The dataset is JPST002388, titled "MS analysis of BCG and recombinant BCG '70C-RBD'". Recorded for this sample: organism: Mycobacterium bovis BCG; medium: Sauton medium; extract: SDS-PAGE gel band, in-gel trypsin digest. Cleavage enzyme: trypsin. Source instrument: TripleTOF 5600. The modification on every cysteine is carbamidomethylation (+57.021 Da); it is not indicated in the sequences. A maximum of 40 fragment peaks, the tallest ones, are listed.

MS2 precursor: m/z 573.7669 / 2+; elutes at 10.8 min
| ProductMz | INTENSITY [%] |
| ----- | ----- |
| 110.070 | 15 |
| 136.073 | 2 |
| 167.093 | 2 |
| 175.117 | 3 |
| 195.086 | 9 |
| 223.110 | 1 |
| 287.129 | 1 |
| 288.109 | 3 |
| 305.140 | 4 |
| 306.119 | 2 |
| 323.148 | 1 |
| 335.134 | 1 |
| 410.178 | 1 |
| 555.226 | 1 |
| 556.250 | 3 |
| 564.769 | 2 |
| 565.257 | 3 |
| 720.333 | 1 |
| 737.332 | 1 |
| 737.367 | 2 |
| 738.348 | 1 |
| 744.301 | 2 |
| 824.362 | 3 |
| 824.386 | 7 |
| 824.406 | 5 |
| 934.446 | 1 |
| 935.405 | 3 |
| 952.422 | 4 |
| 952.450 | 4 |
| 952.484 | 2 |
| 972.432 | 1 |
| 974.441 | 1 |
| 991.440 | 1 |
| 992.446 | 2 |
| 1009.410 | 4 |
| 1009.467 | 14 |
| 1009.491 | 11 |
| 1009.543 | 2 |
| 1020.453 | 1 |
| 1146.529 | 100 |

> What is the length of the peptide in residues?
Residues: 10.

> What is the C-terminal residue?
R, that is, arginine.

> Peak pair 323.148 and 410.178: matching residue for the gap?
A difference of 87.030 is observed; it matches serine (S), residue mass 87.032.

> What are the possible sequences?
HGQSYGNVER
Assignment confidence: near certain
Runners-up: none close

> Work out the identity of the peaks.
110.070 Imm-H, 136.073 Imm-Y, 167.093 a2, 175.117 y1, 195.086 b2, 287.129 b5^2+, 305.140 b3-18, 306.119 b3-17, 323.148 b3, 335.134 internal YGN, 410.178 b4, 555.226 b5-18, 564.769 precursor-18^2+, 565.257 precursor-17^2+, 720.333 y6-17, 737.367 y6, 744.301 b7, 824.386 y7, 934.446 y8-18, 935.405 y8-17, 952.450 y8, 972.432 b9, 991.440 y9-18, 992.446 y9-17, 1009.467 y9, 1146.529 precursor

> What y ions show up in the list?
y1, y6, y7, y8 and y9.

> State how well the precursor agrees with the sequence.
The m/z should be 573.7680 in theory, so the error is -1.9 ppm.